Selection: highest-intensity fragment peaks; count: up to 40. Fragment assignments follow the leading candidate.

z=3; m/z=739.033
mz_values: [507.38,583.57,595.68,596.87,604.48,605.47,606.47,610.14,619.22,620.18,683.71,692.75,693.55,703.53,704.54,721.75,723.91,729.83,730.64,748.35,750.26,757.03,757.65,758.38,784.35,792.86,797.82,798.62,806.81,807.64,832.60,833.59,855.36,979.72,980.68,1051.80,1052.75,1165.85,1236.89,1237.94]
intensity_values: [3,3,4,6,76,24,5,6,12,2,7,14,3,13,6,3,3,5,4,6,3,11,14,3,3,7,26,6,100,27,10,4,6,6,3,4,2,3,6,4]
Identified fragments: y4 507.38, y5 +P 604.48, y6 +V 703.53, y7 +E 832.60, y8 +F 979.72, b12 1165.85, b12^2+ 583.57, b13 +A 1236.89, b13^2+ 619.22, b14^2+ +F 692.75, b15^2+ +E 757.03, b16^2+ +V 806.81, b16-18^2+ 797.82, y5 13C 605.47, y6 13C 704.54, y7 13C 833.59, y8 13C 980.68, b13 13C 1237.94
Proposed peptide: GTADSPTTHIALAFEVPGGW[+31.9898]R, probability 35%
Observed mass: 2214.077 Da

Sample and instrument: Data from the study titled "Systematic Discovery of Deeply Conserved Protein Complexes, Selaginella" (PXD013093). The sample was taken from Selaginella moellendorffii. Sample conditions: run type: fraction series; material: green tissue; extract: native protein extract, size exclusion chromatography; fraction: SEC fraction 04. The enzyme used for digestion was trypsin. Acquisition was done on Orbitrap Fusion Lumos. Fragment tolerance: 0.5 m/z.